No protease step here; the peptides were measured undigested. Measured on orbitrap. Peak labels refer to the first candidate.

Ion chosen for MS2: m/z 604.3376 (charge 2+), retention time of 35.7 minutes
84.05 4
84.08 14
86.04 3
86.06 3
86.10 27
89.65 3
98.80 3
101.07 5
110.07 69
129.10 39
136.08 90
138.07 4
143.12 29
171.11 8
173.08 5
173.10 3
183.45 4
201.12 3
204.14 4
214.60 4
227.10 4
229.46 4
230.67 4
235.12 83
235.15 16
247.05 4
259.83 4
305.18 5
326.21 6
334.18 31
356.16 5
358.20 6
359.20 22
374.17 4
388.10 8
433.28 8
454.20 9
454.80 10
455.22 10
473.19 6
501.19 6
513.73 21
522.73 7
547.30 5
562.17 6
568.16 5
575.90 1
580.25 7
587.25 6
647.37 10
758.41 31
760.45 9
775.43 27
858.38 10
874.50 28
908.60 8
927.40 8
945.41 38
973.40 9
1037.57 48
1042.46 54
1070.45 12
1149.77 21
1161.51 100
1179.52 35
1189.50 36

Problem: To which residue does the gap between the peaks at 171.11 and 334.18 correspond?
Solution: The residue mass of tyrosine (Y) is 163.06, which matches the gap of 163.07.

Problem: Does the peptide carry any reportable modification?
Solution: No, there is none to report.

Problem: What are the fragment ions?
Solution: 204.14 y2 +GK, 305.18 y3 +T, 433.28 y4 +K, 647.37 y6 +DV, 775.43 y7 +Q, 874.50 y8 +V, 1037.57 y9 +Y, 171.11 b2 +GI, 334.18 b3 +Y, 129.10 y1-H2O, 758.41 y7-NH3, 143.12 a2, 84.05 imm(Q-NH3), 84.08 imm(K-NH3), 86.10 imm(L/I), 101.07 imm(Q), 136.08 imm(Y)

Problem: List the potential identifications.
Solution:
#1 GIYVQDVKTGK (0.99)

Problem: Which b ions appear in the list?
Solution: b2 and b3.